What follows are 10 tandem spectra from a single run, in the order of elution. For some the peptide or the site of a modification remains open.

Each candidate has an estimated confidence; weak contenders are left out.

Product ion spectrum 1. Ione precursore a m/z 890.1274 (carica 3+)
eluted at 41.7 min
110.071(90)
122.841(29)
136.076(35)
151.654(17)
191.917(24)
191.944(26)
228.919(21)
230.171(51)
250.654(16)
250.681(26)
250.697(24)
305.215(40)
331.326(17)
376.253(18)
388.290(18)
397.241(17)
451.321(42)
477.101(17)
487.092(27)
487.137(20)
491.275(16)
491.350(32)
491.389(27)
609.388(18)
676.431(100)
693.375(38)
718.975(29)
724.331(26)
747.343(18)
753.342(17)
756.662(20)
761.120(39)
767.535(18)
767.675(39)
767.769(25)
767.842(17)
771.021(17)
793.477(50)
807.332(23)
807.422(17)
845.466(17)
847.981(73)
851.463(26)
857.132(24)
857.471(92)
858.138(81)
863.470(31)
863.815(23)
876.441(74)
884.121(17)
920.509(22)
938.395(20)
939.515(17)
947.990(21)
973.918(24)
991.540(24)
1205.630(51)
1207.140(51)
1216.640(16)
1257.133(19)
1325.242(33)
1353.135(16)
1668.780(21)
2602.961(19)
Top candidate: [TMTpro]-ATTDNS[Phospho]PSSK[TMTpro]AEDGPAK[TMTpro] [confident]
Calculated mass: 2667.3574 Da; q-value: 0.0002; Taxon: Mus musculus
Peak identities:
110.071(90) = ?
122.841(29) = ?
136.076(35) = ?
151.654(17) = ?
191.917(24) = ?
191.944(26) = ?
228.919(21) = ?
230.171(51) = ?
250.654(16) = ?
250.681(26) = ?
250.697(24) = ?
305.215(40) = whole tag
331.326(17) = ?
376.253(18) = b(1)
388.290(18) = ?
397.241(17) = ?
451.321(42) = y(1)
477.101(17) = ?
487.092(27) = ?
487.137(20) = ?
491.275(16) = ?
491.350(32) = ?
491.389(27) = ?
609.388(18) = ?
676.431(100) = y(4)
693.375(38) = b(4)
718.975(29) = ?
724.331(26) = ?
747.343(18) = ?
753.342(17) = ?
756.662(20) = ?
761.120(39) = ?
767.535(18) = ?
767.675(39) = ?
767.769(25) = ?
767.842(17) = ?
771.021(17) = ?
793.477(50) = ?
807.332(23) = ?
807.422(17) = b(5)
845.466(17) = ?
847.981(73) = y(11)++
851.463(26) = ?
857.132(24) = ?
857.471(92) = precursor-H3PO4+++
858.138(81) = ?
863.470(31) = ?
863.815(23) = ?
876.441(74) = b(6)-H3PO4
884.121(17) = precursor-H2O+++
920.509(22) = y(6)
938.395(20) = ?
939.515(17) = y(13)-H3PO4++
947.990(21) = b(13)-H3PO4++
973.918(24) = ?
991.540(24) = y(7)
1205.630(51) = ?
1207.140(51) = ?
1216.640(16) = ?
1257.133(19) = ?
1325.242(33) = ?
1353.135(16) = ?
1668.780(21) = ?
2602.961(19) = ?

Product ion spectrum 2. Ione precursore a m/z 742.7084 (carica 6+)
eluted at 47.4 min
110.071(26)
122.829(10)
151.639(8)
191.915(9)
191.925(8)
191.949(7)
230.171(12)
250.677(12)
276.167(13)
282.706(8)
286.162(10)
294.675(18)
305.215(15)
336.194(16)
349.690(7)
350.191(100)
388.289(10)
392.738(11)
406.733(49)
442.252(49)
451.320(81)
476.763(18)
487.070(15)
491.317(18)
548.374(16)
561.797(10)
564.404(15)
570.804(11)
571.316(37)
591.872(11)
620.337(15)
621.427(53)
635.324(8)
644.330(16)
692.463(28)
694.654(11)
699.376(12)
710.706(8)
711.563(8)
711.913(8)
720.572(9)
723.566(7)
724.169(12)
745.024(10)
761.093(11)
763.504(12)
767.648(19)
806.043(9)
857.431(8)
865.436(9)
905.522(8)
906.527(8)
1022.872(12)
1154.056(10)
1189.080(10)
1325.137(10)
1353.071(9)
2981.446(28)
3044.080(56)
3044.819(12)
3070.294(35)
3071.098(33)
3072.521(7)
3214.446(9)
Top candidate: [TMTpro]-EHQLAS[Phospho]STEPASSSRPPSQPPVPRPEHC[Carbamidomethyl]EGAAAGLK[TMTpro] [leaning]; [TMTpro]-EHQLASS[Phospho]TEPASSSRPPSQPPVPRPEHC[Carbamidomethyl]EGAAAGLK[TMTpro] [doubtful]
Peak identities, taking the likeliest candidate:
110.071(26) = immonium H
122.829(10) = ?
151.639(8) = ?
191.915(9) = ?
191.925(8) = ?
191.949(7) = ?
230.171(12) = ?
250.677(12) = ?
276.167(13) = ?
282.706(8) = y(2)++
286.162(10) = b(2)++
294.675(18) = ?
305.215(15) = whole tag
336.194(16) = ?
349.690(7) = ?
350.191(100) = b(3)++
388.289(10) = ?
392.738(11) = ?
406.733(49) = b(4)++
442.252(49) = b(5)++
451.320(81) = y(1)
476.763(18) = b(6)-H3PO4++
487.070(15) = ?
491.317(18) = ?
548.374(16) = ?
561.797(10) = ?
564.404(15) = y(2)
570.804(11) = b(8)-H3PO4++
571.316(37) = b(2)
591.872(11) = ?
620.337(15) = ?
621.427(53) = y(3)
635.324(8) = b(9)-H3PO4++
644.330(16) = ?
692.463(28) = y(4)
694.654(11) = ?
699.376(12) = b(3)
710.706(8) = ?
711.563(8) = ?
711.913(8) = ?
720.572(9) = ?
723.566(7) = ?
724.169(12) = ?
745.024(10) = ?
761.093(11) = ?
763.504(12) = y(5)
767.648(19) = ?
806.043(9) = ?
857.431(8) = ?
865.436(9) = ?
905.522(8) = ?
906.527(8) = ?
1022.872(12) = ?
1154.056(10) = ?
1189.080(10) = ?
1325.137(10) = ?
1353.071(9) = ?
2981.446(28) = ?
3044.080(56) = ?
3044.819(12) = ?
3070.294(35) = ?
3071.098(33) = ?
3072.521(7) = ?
3214.446(9) = ?

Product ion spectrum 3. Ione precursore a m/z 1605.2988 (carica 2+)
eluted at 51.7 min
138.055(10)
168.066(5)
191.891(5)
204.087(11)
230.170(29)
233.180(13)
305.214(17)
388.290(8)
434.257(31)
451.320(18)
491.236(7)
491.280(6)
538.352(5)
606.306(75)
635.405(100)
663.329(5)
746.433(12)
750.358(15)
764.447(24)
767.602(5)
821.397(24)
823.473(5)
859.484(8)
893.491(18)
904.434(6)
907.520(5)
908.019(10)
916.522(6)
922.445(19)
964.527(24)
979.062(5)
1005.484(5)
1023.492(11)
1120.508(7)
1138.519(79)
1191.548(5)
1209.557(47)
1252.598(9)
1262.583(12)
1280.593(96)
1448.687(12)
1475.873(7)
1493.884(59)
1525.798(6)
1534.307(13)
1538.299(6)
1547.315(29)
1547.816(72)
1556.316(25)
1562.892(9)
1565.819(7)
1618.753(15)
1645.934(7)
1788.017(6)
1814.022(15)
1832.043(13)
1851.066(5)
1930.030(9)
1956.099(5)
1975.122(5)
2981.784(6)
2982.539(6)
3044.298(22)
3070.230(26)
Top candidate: [TMTpro]-EGDGSATTDAAPATS[Phospho]PK[TMTpro]AEEPSK[TMTpro] [confident]
Calculated mass: 3208.5958 Da; Taxon: Mus musculus
Peak identities:
138.055(10) = ?
168.066(5) = ?
191.891(5) = ?
204.087(11) = ?
230.170(29) = ?
233.180(13) = ?
305.214(17) = whole tag
388.290(8) = ?
434.257(31) = b(1)
451.320(18) = y(1)
491.236(7) = ?
491.280(6) = b(2)
538.352(5) = y(2)
606.306(75) = b(3)
635.405(100) = y(3)
663.329(5) = b(4)
746.433(12) = y(4)-H2O
750.358(15) = b(5)
764.447(24) = y(4)
767.602(5) = ?
821.397(24) = b(6)
823.473(5) = ?
859.484(8) = int(PK[TMTpro]AEE)
893.491(18) = y(5)
904.434(6) = b(7)-H2O
907.520(5) = ?
908.019(10) = ?
916.522(6) = y(12)-H3PO4++
922.445(19) = b(7)
964.527(24) = y(6)
979.062(5) = ?
1005.484(5) = b(8)-H2O
1023.492(11) = b(8)
1120.508(7) = b(9)-H2O
1138.519(79) = b(9)
1191.548(5) = b(10)-H2O
1209.557(47) = b(10)
1252.598(9) = a(11)
1262.583(12) = b(11)-H2O
1280.593(96) = b(11)
1448.687(12) = b(13)
1475.873(7) = y(8)-H2O
1493.884(59) = y(8)
1525.798(6) = ?
1534.307(13) = ?
1538.299(6) = ?
1547.315(29) = ?
1547.816(72) = ?
1556.316(25) = precursor-H3PO4++
1562.892(9) = y(9)-H3PO4
1565.819(7) = ?
1618.753(15) = b(15)-H3PO4
1645.934(7) = ?
1788.017(6) = ?
1814.022(15) = ?
1832.043(13) = y(12)-H3PO4
1851.066(5) = ?
1930.030(9) = y(12)
1956.099(5) = ?
1975.122(5) = ?
2981.784(6) = ?
2982.539(6) = ?
3044.298(22) = ?
3070.230(26) = ?

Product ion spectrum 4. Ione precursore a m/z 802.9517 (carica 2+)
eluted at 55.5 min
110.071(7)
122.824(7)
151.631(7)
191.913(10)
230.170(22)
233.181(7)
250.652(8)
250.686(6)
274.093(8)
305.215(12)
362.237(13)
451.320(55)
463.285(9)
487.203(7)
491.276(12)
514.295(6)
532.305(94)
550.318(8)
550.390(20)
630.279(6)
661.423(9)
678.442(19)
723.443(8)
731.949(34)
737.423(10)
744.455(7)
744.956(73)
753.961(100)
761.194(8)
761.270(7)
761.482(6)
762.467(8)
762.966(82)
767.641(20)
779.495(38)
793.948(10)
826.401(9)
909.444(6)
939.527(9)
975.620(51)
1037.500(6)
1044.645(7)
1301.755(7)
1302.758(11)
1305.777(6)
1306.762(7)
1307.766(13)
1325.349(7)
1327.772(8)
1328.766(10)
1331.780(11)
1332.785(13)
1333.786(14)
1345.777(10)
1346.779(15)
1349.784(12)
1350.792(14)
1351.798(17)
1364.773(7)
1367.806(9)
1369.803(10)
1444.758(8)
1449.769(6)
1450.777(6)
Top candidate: [TMTpro]-GTS[Phospho]PVTQVK[TMTpro] [confident]
Calculated mass: 1603.8832 Da; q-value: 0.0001; Taxon: Mus musculus
Peak identities:
110.071(7) = ?
122.824(7) = ?
151.631(7) = ?
191.913(10) = ?
230.170(22) = ?
233.181(7) = ?
250.652(8) = ?
250.686(6) = ?
274.093(8) = ?
305.215(12) = whole tag
362.237(13) = b(1)
451.320(55) = y(1)
463.285(9) = b(2)
487.203(7) = ?
491.276(12) = ?
514.295(6) = ?
532.305(94) = b(3)-H3PO4
550.318(8) = ?
550.390(20) = y(2)
630.279(6) = b(3)
661.423(9) = y(3)-NH3
678.442(19) = y(3)
723.443(8) = ?
731.949(34) = ?
737.423(10) = ?
744.455(7) = ?
744.956(73) = ?
753.961(100) = precursor-H3PO4++
761.194(8) = ?
761.270(7) = ?
761.482(6) = y(4)-H2O
762.467(8) = y(4)-NH3
762.966(82) = ?
767.641(20) = ?
779.495(38) = y(4)
793.948(10) = precursor-H2O++
826.401(9) = b(5)
909.444(6) = b(6)-H2O
939.527(9) = ?
975.620(51) = y(6)
1037.500(6) = b(7)-H2O
1044.645(7) = y(7)-H3PO4
1301.755(7) = ?
1302.758(11) = ?
1305.777(6) = ?
1306.762(7) = ?
1307.766(13) = ?
1325.349(7) = ?
1327.772(8) = ?
1328.766(10) = ?
1331.780(11) = ?
1332.785(13) = ?
1333.786(14) = ?
1345.777(10) = ?
1346.779(15) = ?
1349.784(12) = ?
1350.792(14) = ?
1351.798(17) = ?
1364.773(7) = ?
1367.806(9) = ?
1369.803(10) = ?
1444.758(8) = ?
1449.769(6) = ?
1450.777(6) = ?

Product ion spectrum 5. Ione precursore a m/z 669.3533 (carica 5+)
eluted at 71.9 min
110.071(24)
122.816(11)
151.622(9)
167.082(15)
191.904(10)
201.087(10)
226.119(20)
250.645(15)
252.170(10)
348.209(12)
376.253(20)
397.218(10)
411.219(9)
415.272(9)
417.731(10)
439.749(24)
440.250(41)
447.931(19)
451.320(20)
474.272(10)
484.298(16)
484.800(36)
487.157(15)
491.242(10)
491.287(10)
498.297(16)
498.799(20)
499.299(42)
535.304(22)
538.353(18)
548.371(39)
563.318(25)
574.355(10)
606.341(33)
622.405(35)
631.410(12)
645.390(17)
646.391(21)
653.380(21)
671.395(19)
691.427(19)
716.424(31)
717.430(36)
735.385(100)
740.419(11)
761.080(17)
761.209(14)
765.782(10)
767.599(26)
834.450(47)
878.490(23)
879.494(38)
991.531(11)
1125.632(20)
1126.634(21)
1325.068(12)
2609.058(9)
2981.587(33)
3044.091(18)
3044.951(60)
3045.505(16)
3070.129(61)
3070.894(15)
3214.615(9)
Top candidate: [TMTpro]-TEAEVLAENHVLHSS[Phospho]PPK[TMTpro]S[Phospho]PK[TMTpro] [leaning]; [TMTpro]-TEAEVLAENHVLHS[Phospho]SPPK[TMTpro]S[Phospho]PK[TMTpro] [doubtful]
Taxon: Mus musculus
Peak identities, taking the likeliest candidate:
110.071(24) = immonium H
122.816(11) = ?
151.622(9) = ?
167.082(15) = ?
191.904(10) = ?
201.087(10) = ?
226.119(20) = ?
250.645(15) = ?
252.170(10) = ?
348.209(12) = ?
376.253(20) = ?
397.218(10) = ?
411.219(9) = ?
415.272(9) = ?
417.731(10) = ?
439.749(24) = ?
440.250(41) = ?
447.931(19) = y(6)+++
451.320(20) = y(1)
474.272(10) = ?
484.298(16) = ?
484.800(36) = ?
487.157(15) = ?
491.242(10) = ?
491.287(10) = ?
498.297(16) = ?
498.799(20) = ?
499.299(42) = ?
535.304(22) = b(2)
538.353(18) = ?
548.371(39) = y(2)
563.318(25) = ?
574.355(10) = ?
606.341(33) = b(3)
622.405(35) = y(6)-H3PO4++
631.410(12) = ?
645.390(17) = ?
646.391(21) = ?
653.380(21) = ?
671.395(19) = y(6)++
691.427(19) = ?
716.424(31) = ?
717.430(36) = ?
735.385(100) = b(4)
740.419(11) = ?
761.080(17) = ?
761.209(14) = ?
765.782(10) = ?
767.599(26) = ?
834.450(47) = b(5)
878.490(23) = ?
879.494(38) = ?
991.531(11) = ?
1125.632(20) = ?
1126.634(21) = ?
1325.068(12) = ?
2609.058(9) = ?
2981.587(33) = ?
3044.091(18) = ?
3044.951(60) = ?
3045.505(16) = ?
3070.129(61) = ?
3070.894(15) = ?
3214.615(9) = ?

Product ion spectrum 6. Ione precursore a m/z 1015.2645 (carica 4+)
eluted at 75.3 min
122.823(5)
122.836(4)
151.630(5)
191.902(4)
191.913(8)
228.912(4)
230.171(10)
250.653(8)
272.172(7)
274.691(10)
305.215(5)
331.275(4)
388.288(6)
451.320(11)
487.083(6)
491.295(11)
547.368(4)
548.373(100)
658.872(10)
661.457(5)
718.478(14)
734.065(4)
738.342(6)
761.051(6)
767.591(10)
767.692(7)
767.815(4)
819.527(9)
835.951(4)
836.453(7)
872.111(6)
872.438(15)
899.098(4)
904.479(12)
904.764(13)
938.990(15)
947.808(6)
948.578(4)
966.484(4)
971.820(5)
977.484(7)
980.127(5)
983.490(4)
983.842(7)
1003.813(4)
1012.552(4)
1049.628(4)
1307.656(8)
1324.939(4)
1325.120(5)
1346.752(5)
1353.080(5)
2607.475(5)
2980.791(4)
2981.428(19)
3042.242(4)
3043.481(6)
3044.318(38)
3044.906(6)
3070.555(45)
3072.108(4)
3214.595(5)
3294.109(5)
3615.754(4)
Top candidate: [TMTpro]-FEESSK[TMTpro]PEGAHS[Phospho]PGPVGNTDPEATETGLPK[TMTpro] [fairly confident]
Calculated mass: 4057.0139 Da; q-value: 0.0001; Taxon: Mus musculus
Peak identities:
122.823(5) = ?
122.836(4) = ?
151.630(5) = ?
191.902(4) = ?
191.913(8) = ?
228.912(4) = ?
230.171(10) = ?
250.653(8) = ?
272.172(7) = ?
274.691(10) = y(2)++
305.215(5) = whole tag
331.275(4) = ?
388.288(6) = ?
451.320(11) = y(1)
487.083(6) = ?
491.295(11) = ?
547.368(4) = ?
548.373(100) = y(2)
658.872(10) = b(6)++
661.457(5) = y(3)
718.478(14) = y(4)
734.065(4) = ?
738.342(6) = ?
761.051(6) = ?
767.591(10) = ?
767.692(7) = ?
767.815(4) = ?
819.527(9) = y(5)
835.951(4) = b(10)++
836.453(7) = b(10)++ 13C
872.111(6) = ?
872.438(15) = ?
899.098(4) = ?
904.479(12) = b(11)++
904.764(13) = b(20)+++
938.990(15) = b(12)-H3PO4++
947.808(6) = ?
948.578(4) = y(6)
966.484(4) = ?
971.820(5) = ?
977.484(7) = ?
980.127(5) = b(22)+++
983.490(4) = ?
983.842(7) = ?
1003.813(4) = b(23)+++
1012.552(4) = ?
1049.628(4) = y(7)
1307.656(8) = b(20)-H3PO4++
1324.939(4) = ?
1325.120(5) = ?
1346.752(5) = y(10)
1353.080(5) = ?
2607.475(5) = ?
2980.791(4) = ?
2981.428(19) = ?
3042.242(4) = ?
3043.481(6) = ?
3044.318(38) = ?
3044.906(6) = ?
3070.555(45) = ?
3072.108(4) = ?
3214.595(5) = ?
3294.109(5) = ?
3615.754(4) = ?

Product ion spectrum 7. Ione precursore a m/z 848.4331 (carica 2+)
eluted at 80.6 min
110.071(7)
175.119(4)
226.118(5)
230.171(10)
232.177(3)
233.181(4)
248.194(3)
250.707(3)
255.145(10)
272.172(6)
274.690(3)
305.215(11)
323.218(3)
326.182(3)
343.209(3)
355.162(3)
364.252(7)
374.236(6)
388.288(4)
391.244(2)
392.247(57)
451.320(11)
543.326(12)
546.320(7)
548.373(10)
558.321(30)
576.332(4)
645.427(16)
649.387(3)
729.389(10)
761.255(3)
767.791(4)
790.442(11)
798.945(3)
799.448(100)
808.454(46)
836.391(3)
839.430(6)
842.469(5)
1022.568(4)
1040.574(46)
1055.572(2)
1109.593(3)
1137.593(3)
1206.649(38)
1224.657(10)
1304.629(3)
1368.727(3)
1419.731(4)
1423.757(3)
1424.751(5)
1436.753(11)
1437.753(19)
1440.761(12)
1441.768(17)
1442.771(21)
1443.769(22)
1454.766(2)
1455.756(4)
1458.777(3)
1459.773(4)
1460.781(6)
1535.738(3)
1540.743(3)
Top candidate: [TMTpro]-SPS[Phospho]PTLGESLAPR [confident]
Calculated mass: 1694.8565 Da; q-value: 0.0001; Taxon: Mus musculus
Peak identities:
110.071(7) = ?
175.119(4) = y(1)
226.118(5) = ?
230.171(10) = ?
232.177(3) = ?
233.181(4) = ?
248.194(3) = ?
250.707(3) = ?
255.145(10) = y(2)-NH3
272.172(6) = y(2)
274.690(3) = ?
305.215(11) = whole tag
323.218(3) = ?
326.182(3) = y(3)-NH3
343.209(3) = y(3)
355.162(3) = ?
364.252(7) = a(1)
374.236(6) = ?
388.288(4) = ?
391.244(2) = ?
392.247(57) = b(1)
451.320(11) = ?
543.326(12) = y(5)
546.320(7) = ?
548.373(10) = ?
558.321(30) = b(3)-H3PO4
576.332(4) = ?
645.427(16) = ?
649.387(3) = ?
729.389(10) = y(7)
761.255(3) = ?
767.791(4) = ?
790.442(11) = ?
798.945(3) = ?
799.448(100) = precursor-H3PO4++
808.454(46) = ?
836.391(3) = b(5)-H2O
839.430(6) = precursor-H2O++
842.469(5) = y(8)
1022.568(4) = y(10)-H2O
1040.574(46) = y(10)
1055.572(2) = b(8)-H3PO4
1109.593(3) = y(11)-H3PO4
1137.593(3) = ?
1206.649(38) = y(12)-H3PO4
1224.657(10) = ?
1304.629(3) = y(12)
1368.727(3) = ?
1419.731(4) = ?
1423.757(3) = ?
1424.751(5) = ?
1436.753(11) = ?
1437.753(19) = ?
1440.761(12) = ?
1441.768(17) = ?
1442.771(21) = ?
1443.769(22) = ?
1454.766(2) = ?
1455.756(4) = ?
1458.777(3) = ?
1459.773(4) = ?
1460.781(6) = ?
1535.738(3) = ?
1540.743(3) = ?

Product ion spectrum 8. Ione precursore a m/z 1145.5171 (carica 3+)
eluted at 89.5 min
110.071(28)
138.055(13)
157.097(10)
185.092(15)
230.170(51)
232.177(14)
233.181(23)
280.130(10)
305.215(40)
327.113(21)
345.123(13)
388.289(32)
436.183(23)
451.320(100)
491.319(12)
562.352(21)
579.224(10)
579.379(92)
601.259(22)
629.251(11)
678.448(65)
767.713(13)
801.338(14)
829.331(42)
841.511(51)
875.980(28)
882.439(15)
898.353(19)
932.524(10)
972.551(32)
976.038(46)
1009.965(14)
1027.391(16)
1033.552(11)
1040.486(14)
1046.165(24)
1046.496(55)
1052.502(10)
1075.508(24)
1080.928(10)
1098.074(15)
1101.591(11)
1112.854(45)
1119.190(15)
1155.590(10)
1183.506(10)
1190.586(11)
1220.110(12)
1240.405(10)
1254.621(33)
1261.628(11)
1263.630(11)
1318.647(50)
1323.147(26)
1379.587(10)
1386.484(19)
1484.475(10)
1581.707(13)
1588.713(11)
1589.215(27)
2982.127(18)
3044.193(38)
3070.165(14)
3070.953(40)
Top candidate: [Acetyl]-ASPSC[Carbamidomethyl]FHS[Phospho]EDEDSLK[TMTpro]GC[Carbamidomethyl]EMYVQK[TMTpro] [fairly confident]; [Acetyl]-AS[Phospho]PSC[Carbamidomethyl]FHSEDEDSLK[TMTpro]GC[Carbamidomethyl]EMYVQK[TMTpro] [doubtful]
Calculated mass: 3433.5163 Da; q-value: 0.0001; Taxon: Mus musculus
Peak identities, taking the likeliest candidate:
110.071(28) = immonium H
138.055(13) = ?
157.097(10) = int(SP-CO)
185.092(15) = int(SP)
230.170(51) = ?
232.177(14) = ?
233.181(23) = ?
280.130(10) = b(3)-H2O
305.215(40) = whole tag
327.113(21) = int(PSC[Carbamidomethyl]-H2O)
345.123(13) = int(PSC[Carbamidomethyl])
388.289(32) = ?
436.183(23) = ?
451.320(100) = y(1)
491.319(12) = ?
562.352(21) = y(2)-NH3
579.224(10) = ?
579.379(92) = y(2)
601.259(22) = ?
629.251(11) = int(PSC[Carbamidomethyl]FH)
678.448(65) = y(3)
767.713(13) = ?
801.338(14) = a(7)
829.331(42) = b(7)
841.511(51) = y(4)
875.980(28) = y(9)++
882.439(15) = ?
898.353(19) = b(8)-H3PO4
932.524(10) = y(10)++
972.551(32) = y(5)
976.038(46) = y(11)++
1009.965(14) = b(15)-H3PO4++
1027.391(16) = b(9)-H3PO4
1033.552(11) = y(12)++
1040.486(14) = ?
1046.165(24) = ?
1046.496(55) = ?
1052.502(10) = ?
1075.508(24) = ?
1080.928(10) = ?
1098.074(15) = y(13)++
1101.591(11) = y(6)
1112.854(45) = precursor-H3PO4+++
1119.190(15) = ?
1155.590(10) = y(14)++
1183.506(10) = ?
1190.586(11) = ?
1220.110(12) = y(15)++
1240.405(10) = b(10)
1254.621(33) = y(16)-H3PO4++
1261.628(11) = y(7)
1263.630(11) = ?
1318.647(50) = y(8)
1323.147(26) = y(17)-H3PO4++
1379.587(10) = b(21)-H3PO4++
1386.484(19) = b(12)-H3PO4
1484.475(10) = b(12)
1581.707(13) = ?
1588.713(11) = ?
1589.215(27) = ?
2982.127(18) = ?
3044.193(38) = ?
3070.165(14) = ?
3070.953(40) = ?

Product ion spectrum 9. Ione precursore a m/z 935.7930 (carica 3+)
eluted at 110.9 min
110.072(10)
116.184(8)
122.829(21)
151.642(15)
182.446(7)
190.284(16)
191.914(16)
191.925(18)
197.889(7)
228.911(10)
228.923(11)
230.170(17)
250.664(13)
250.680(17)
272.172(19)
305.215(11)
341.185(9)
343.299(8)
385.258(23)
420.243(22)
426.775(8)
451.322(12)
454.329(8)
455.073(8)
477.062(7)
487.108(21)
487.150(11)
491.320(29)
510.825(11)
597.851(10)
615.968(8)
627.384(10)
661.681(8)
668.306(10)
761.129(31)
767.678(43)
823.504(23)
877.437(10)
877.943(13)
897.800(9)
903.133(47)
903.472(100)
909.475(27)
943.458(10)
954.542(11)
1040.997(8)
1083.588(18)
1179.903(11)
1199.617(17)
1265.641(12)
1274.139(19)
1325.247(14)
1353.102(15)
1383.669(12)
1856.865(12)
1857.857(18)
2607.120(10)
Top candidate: [TMTpro]-DK[TMTpro]PASSMS[Phospho]DDEMPVLEIPR [leaning]; [TMTpro]-DK[TMTpro]PAS[Phospho]SMSDDEMPVLEIPR [doubtful]; [TMTpro]-DK[TMTpro]PASS[Phospho]MSDDEMPVLEIPR [doubtful]
Taxon: Mus musculus
Peak identities, taking the likeliest candidate:
110.072(10) = ?
116.184(8) = ?
122.829(21) = ?
151.642(15) = ?
182.446(7) = ?
190.284(16) = ?
191.914(16) = ?
191.925(18) = ?
197.889(7) = ?
228.911(10) = ?
228.923(11) = ?
230.170(17) = ?
250.664(13) = ?
250.680(17) = ?
272.172(19) = y(2)
305.215(11) = whole tag
341.185(9) = ?
343.299(8) = ?
385.258(23) = y(3)
420.243(22) = b(1)
426.775(8) = b(2)++
451.322(12) = ?
454.329(8) = ?
455.073(8) = ?
477.062(7) = ?
487.108(21) = ?
487.150(11) = ?
491.320(29) = ?
510.825(11) = b(4)++
597.851(10) = b(6)++
615.968(8) = ?
627.384(10) = y(5)
661.681(8) = ?
668.306(10) = ?
761.129(31) = ?
767.678(43) = ?
823.504(23) = y(7)
877.437(10) = b(11)-H3PO4++
877.943(13) = b(11)-H3PO4++ 13C
897.800(9) = ?
903.133(47) = precursor-H3PO4+++
903.472(100) = precursor-H3PO4+++ 13C
909.475(27) = ?
943.458(10) = ?
954.542(11) = y(8)
1040.997(8) = b(14)-H3PO4++
1083.588(18) = y(9)
1179.903(11) = ?
1199.617(17) = ?
1265.641(12) = ?
1274.139(19) = ?
1325.247(14) = ?
1353.102(15) = ?
1383.669(12) = ?
1856.865(12) = ?
1857.857(18) = ?
2607.120(10) = ?

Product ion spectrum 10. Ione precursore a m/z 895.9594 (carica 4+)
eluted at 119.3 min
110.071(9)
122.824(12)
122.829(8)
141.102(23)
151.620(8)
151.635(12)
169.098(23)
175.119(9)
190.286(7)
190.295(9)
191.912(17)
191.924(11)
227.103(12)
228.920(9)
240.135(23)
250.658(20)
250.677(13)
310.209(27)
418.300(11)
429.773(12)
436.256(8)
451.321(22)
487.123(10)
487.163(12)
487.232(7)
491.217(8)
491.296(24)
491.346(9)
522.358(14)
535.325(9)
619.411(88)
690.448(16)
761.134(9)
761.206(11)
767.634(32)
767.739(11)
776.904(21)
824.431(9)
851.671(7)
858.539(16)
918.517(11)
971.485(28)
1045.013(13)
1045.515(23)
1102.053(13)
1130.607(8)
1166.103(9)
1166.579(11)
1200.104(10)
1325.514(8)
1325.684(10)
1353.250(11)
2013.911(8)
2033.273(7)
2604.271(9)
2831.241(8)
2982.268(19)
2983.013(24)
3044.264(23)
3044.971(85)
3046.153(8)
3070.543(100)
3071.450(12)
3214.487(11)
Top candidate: [TMTpro]-LSVGEQPDVAHDPYEFLQS[Phospho]PEPAAPAK[TMTpro] [fairly confident]
Calculated mass: 3579.7784 Da; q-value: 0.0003; Taxon: Mus musculus
Peak identities:
110.071(9) = immonium H
122.824(12) = ?
122.829(8) = ?
141.102(23) = ?
151.620(8) = ?
151.635(12) = ?
169.098(23) = ?
175.119(9) = ?
190.286(7) = ?
190.295(9) = ?
191.912(17) = ?
191.924(11) = ?
227.103(12) = ?
228.920(9) = ?
240.135(23) = int(PAA)
250.658(20) = ?
250.677(13) = ?
310.209(27) = y(3)++
418.300(11) = b(1)
429.773(12) = y(6)++
436.256(8) = ?
451.321(22) = y(1)
487.123(10) = ?
487.163(12) = ?
487.232(7) = ?
491.217(8) = ?
491.296(24) = ?
491.346(9) = ?
522.358(14) = y(2)
535.325(9) = ?
619.411(88) = y(3)
690.448(16) = y(4)
761.134(9) = ?
761.206(11) = ?
767.634(32) = ?
767.739(11) = ?
776.904(21) = b(12)++
824.431(9) = ?
851.671(7) = ?
858.539(16) = y(6)
918.517(11) = b(6)
971.485(28) = b(15)++
1045.013(13) = b(16)++
1045.515(23) = b(16)++ 13C
1102.053(13) = ?
1130.607(8) = b(8)
1166.103(9) = ?
1166.579(11) = ?
1200.104(10) = b(19)-H3PO4++
1325.514(8) = ?
1325.684(10) = ?
1353.250(11) = ?
2013.911(8) = ?
2033.273(7) = ?
2604.271(9) = ?
2831.241(8) = ?
2982.268(19) = ?
2983.013(24) = ?
3044.264(23) = ?
3044.971(85) = ?
3046.153(8) = ?
3070.543(100) = ?
3071.450(12) = ?
3214.487(11) = ?

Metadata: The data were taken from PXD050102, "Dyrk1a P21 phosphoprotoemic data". Taxonomy: Mus musculus. The study characterises knock-in mice carrying a human autism-linked Dyrk1a frameshift mutation (I48K) and tests whether early chronic lithium treatment rescues their phenotypes. Whole-brain phospho-proteomes were compared between wild-type and mutant mice, vehicle- or lithium-treated, at postnatal day 21. Only two fraction runs are deposited, so each run likely holds several conditions. Whole brains snap-frozen, trypsin-digested, fractionated by solid-phase extraction; phosphopeptides enriched by site-specific antibody immunoaffinity (protein A beads); LC-MS/MS on Orbitrap Fusion. Enzyme: trypsin. MS2 spectra: HCD, acquired on Orbitrap Fusion.